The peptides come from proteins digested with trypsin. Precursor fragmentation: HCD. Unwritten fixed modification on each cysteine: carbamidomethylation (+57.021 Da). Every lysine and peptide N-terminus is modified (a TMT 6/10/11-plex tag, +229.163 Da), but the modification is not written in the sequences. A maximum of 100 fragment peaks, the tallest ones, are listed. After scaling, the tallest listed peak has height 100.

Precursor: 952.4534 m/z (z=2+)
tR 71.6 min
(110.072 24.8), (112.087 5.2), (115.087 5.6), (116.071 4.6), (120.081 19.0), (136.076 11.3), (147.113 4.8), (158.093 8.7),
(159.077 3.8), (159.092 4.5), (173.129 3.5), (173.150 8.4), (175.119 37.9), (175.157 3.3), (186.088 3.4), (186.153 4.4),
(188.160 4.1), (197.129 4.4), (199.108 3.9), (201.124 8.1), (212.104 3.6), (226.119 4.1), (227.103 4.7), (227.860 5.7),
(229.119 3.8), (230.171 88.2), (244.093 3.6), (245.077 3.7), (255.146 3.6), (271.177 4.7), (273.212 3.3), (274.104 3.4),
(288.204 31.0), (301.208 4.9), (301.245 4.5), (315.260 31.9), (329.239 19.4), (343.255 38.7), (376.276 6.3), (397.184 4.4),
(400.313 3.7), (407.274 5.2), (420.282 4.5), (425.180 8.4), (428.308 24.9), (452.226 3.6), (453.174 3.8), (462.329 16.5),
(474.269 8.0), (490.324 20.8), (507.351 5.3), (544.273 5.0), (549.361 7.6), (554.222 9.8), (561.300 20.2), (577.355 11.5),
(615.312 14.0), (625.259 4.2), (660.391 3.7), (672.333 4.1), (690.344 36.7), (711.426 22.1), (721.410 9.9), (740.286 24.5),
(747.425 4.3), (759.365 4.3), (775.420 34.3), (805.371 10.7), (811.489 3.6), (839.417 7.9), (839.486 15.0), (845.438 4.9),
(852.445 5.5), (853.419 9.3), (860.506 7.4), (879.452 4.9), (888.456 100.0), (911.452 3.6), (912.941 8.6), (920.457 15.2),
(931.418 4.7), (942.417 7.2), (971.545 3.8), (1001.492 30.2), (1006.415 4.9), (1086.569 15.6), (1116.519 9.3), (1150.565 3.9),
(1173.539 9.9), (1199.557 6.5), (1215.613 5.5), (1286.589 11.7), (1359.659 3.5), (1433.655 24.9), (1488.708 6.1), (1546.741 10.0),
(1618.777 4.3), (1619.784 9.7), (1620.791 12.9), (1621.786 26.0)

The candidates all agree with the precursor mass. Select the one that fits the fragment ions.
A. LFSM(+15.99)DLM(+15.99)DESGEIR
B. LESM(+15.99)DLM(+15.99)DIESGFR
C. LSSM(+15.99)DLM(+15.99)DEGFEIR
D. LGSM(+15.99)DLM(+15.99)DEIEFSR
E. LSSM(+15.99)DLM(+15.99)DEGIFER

Choice A, LFSM(+15.99)DLM(+15.99)DESGEIR. For the b and y ions, the match counts are 10 for A, 2 for B, 3 for C, 2 for D and 2 for E.

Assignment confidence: 0.99
Fragment ions:
112.087  imm. R-NH3
120.081  imm. F
158.093  y1-NH3
175.119  y1
230.171  tag ion
271.177  y2-NH3
274.104  internal ESG
288.204  y2
315.260  a1
343.255  b1
462.329  a2
474.269  y4
490.324  b2
544.273  y5-NH3
549.361  a3
561.300  y5
577.355  b3
660.391  b4-CH4SO
672.333  y6-H2O
690.344  y6
775.420  b5-CH4SO
805.371  y7
839.417  b5
920.457  precursor-CH4SO(2+)
1001.492  y9-CH4SO
1116.519  y10-CH4SO
1150.565  b8-CH4SO